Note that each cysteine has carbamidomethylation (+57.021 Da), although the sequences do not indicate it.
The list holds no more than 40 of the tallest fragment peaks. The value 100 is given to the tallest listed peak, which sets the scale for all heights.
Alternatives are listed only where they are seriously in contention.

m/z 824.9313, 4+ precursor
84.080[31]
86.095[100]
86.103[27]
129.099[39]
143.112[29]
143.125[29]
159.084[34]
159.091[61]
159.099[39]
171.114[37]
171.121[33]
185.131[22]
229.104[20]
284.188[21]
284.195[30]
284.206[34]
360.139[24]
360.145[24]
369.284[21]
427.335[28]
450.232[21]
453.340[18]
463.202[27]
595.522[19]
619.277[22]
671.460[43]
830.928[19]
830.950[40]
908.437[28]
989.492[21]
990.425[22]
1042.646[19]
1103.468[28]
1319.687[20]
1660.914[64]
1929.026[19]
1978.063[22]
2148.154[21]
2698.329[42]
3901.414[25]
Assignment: GILLSNPGGPGGEGLWMPMMMKEELPKSVLK (weak, 60%)
Measured neutral mass: 3295.696 Da
Fragment ions: 1660.914 (y14); 830.950 (y14²⁺); 989.492 (y16²⁺); 171.114 (b2); 284.195 (b3); 1319.687 (b15); 360.139 (int MPM); 619.277 (int PMMMK); 84.080 (immonium K-NH3); 86.095 (immonium L/I); 159.091 (immonium W)

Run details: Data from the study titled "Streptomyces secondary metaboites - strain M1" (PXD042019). The origin of the sample is Streptomyces globisporus. The sample: strain: M1 (rhizosphere isolate); material: mycelium (intracellular proteins); time: 3 days; extract: tryptic/Lys-C peptides of TCA-precipitated protein. The peptides result from digestion with trypsin. Tandem mass spectra were obtained on TripleTOF 5600.